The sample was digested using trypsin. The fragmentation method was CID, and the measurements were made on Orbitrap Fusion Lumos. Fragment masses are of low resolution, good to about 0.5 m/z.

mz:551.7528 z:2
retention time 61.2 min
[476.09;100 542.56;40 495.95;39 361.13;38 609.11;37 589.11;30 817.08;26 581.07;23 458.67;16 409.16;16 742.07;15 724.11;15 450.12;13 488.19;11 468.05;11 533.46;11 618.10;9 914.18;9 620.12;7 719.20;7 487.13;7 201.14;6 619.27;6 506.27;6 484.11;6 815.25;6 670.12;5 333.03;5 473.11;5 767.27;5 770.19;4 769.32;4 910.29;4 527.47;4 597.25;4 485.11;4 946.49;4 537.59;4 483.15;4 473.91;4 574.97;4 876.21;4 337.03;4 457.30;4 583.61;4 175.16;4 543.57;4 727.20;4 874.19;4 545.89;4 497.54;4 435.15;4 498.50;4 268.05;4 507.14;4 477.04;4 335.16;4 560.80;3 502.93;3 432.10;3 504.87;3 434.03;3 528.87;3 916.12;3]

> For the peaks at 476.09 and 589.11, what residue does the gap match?
A gap of 113.02 fits leucine or isoleucine (L/I), residue mass 113.08.

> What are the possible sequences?
EGVC(nem)IDWR
Assignment confidence: 0.99
Not ruled out: none in contention

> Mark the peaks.
  476.09 y3
  542.56 parent-H2O++
  495.95 b4-H2O
  361.13 y2
  609.11 b5-H2O
  589.11 y4
  817.08 y5
  458.67 y6++
  409.16 y5++
  742.07 b6
  724.11 b6-H2O
  910.29 b7-H2O
  268.05 b3-H2O
  477.04 y3 13C